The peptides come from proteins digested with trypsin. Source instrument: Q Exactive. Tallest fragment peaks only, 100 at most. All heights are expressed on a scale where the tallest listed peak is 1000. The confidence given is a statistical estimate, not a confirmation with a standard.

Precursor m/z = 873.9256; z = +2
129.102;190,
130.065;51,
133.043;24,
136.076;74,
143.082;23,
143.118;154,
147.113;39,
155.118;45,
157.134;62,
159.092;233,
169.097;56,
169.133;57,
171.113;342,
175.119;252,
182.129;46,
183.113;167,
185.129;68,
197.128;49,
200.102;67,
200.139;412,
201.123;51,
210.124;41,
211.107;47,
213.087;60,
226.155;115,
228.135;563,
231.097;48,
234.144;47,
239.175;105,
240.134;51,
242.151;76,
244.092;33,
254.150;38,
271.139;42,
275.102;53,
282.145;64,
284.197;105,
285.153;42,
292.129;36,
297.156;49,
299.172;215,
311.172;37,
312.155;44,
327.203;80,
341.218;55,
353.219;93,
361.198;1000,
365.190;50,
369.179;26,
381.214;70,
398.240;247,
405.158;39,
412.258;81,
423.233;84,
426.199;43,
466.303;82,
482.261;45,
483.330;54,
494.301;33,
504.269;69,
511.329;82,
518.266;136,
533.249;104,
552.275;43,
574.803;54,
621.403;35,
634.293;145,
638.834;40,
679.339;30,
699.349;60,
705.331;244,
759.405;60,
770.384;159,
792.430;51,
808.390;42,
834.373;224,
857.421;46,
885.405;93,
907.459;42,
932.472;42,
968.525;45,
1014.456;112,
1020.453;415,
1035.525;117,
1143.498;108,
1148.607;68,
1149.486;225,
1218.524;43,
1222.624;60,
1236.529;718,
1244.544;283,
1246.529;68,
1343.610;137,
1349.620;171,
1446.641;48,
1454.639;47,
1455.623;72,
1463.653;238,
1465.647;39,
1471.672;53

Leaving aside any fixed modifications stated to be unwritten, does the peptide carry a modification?
No modifications to list.

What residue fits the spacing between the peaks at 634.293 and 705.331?
The gap amounts to 71.038; the matching residue is alanine (A) at residue mass 71.037.

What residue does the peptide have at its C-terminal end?
That is arginine (R).

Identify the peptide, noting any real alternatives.
VAINLSEWEATGDWR
Confidence: 99%

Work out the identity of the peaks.
143.118 → a2
157.134 → int AI-CO
159.092 → imm(W)
171.113 → b2
175.119 → y1
183.113 → int LS-H2O
185.129 → int AI
200.139 → int IN-CO
201.123 → int LS
228.135 → int IN
284.197 → b3
299.172 → int AIN
341.218 → int INL
361.198 → y2
381.214 → b4-NH3
398.240 → b4
412.258 → int AINL
483.330 → a5
494.301 → b5-NH3
511.329 → b5
533.249 → y4
634.293 → y5
705.331 → y6
834.373 → y7
1020.453 → y8
1149.486 → y9
1218.524 → y10-H2O
1236.529 → y10
1349.620 → y11
1446.641 → y12-NH3
1463.653 → y12

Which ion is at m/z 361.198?
mz=361.198; ion=y2; description=the last 2 residues (WR), charge 1+